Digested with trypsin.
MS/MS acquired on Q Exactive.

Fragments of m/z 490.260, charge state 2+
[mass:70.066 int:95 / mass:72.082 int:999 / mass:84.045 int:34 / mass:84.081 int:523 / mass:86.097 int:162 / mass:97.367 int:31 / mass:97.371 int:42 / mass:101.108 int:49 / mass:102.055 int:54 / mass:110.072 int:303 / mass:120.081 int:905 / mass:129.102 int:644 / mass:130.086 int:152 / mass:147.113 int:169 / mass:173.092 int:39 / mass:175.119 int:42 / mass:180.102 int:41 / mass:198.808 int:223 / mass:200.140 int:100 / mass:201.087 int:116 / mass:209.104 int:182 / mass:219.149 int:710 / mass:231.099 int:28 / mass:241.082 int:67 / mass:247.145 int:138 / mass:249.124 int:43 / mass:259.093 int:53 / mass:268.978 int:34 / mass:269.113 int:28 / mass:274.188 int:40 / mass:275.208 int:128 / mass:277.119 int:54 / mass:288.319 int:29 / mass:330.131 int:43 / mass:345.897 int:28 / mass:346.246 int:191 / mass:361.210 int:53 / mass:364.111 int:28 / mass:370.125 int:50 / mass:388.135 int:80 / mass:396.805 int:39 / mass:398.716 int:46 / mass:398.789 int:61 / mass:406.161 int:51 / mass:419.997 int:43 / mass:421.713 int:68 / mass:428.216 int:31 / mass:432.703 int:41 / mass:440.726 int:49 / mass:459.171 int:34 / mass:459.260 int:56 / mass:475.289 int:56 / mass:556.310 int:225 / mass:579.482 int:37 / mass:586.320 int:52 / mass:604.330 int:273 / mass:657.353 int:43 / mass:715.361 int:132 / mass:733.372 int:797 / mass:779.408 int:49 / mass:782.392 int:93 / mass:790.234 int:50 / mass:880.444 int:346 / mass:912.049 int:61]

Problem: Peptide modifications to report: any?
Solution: None to report.

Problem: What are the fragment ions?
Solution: {"147.113": "y1", "275.208": "y2", "346.246": "y3", "475.289": "y4", "604.330": "y5", "733.372": "y6", "880.444": "y7", "440.726": "y7^2", "247.145": "b2", "129.102": "y1-H2O", "130.086": "y1-NH3", "586.320": "y5-H2O", "715.361": "y6-H2O", "219.149": "a2", "173.092": "internal EA-CO", "200.140": "internal AK", "201.087": "internal EA", "231.099": "internal EE-CO", "241.082": "internal EE-H2O", "249.124": "internal FE-CO", "259.093": "internal EE", "277.119": "internal FE", "330.131": "internal EEA", "370.125": "internal EEE-H2O", "388.135": "internal EEE", "406.161": "internal FEE", "459.171": "internal EEEA", "72.082": "Imm-V", "84.045": "Imm-E-H2O", "84.081": "Imm-K-NH3", "101.108": "Imm-K", "102.055": "Imm-E", "120.081": "Imm-F"}

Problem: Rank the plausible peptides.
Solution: VFEEEAKK
Match probability: 99%

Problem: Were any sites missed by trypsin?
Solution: The enzyme failed to cut after K7, giving a count of 1.

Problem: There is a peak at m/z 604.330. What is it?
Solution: m/z 604.330 corresponds to y5, i.e. the last 5 residues (EEAKK), charge 1+.

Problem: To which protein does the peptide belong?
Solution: GMP synthase [glutamine-hydrolyzing] (guaA, A0AAE6M8Q4, Treponema phagedenis), residues 306 to 313; the same sequence is also encoded elsewhere (other genes: 2).

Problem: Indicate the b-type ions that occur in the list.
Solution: b2.